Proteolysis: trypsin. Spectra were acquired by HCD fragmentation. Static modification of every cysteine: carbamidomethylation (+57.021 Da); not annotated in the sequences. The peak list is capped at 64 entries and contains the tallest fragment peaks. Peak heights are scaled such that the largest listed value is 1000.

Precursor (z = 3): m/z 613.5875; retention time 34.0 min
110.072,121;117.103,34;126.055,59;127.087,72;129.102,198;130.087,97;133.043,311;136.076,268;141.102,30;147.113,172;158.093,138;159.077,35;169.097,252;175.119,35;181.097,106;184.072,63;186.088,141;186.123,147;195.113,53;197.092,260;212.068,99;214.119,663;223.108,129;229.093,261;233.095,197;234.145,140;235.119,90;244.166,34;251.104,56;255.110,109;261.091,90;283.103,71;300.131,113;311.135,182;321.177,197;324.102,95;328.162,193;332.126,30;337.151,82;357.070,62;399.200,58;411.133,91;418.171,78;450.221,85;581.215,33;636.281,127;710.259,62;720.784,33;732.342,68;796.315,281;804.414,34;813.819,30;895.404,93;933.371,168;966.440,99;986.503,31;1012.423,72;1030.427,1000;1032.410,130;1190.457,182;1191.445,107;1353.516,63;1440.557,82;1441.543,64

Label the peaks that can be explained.
147.113: y1
234.145: y2
321.177: y3
450.221: y4
636.281: y6
796.315: y7
933.371: y8
1030.427: y9
1190.457: y10
1353.516: y11
1440.557: y12
720.784: y12++
214.119: b2
328.162: b3
399.200: b4
129.102: y1-H2O
130.087: y1-NH3
1012.423: y9-H2O
197.092: b2-NH3
311.135: b3-NH3
186.123: a2
158.093: internal NA-CO
159.077: internal AS
186.088: internal NA
223.108: internal SY-CO
229.093: internal NN
235.119: internal PH
251.104: internal SY
300.131: internal NNA
324.102: internal YC
411.133: internal SYC
581.215: internal PHCGE
710.259: internal PHCGEE
110.072: H immonium
133.043: C(cam) immonium
136.076: Y immonium

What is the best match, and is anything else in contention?
VNNASYCPHCGEESSK
Est. probability: 0.99